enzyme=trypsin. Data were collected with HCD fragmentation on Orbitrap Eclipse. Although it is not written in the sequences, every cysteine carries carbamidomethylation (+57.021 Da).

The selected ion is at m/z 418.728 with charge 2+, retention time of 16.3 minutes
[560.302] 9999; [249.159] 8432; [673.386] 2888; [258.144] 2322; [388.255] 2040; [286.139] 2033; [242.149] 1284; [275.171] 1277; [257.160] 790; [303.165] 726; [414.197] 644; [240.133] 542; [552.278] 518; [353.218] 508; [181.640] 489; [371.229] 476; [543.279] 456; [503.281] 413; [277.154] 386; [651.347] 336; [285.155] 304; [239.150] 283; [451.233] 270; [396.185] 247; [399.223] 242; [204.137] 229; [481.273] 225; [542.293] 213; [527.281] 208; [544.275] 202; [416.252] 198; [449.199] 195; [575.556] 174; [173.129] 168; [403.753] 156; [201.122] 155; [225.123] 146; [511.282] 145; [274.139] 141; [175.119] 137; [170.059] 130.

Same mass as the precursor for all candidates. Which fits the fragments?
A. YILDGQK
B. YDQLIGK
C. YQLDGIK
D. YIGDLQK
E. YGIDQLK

Candidate D.

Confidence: very strong, 99%
Fragment matches:
275.171,y2
388.255,y3
503.281,y4
560.302,y5
673.386,y6
277.154,b2
449.199,b4
257.160,y2-18
258.144,y2-17
371.229,y3-17
542.293,y5-18
543.279,y5-17
544.275,b5-18
249.159,a2
242.149,internal LQ
286.139,internal IGD
399.223,internal IGDL
414.197,internal GDLQ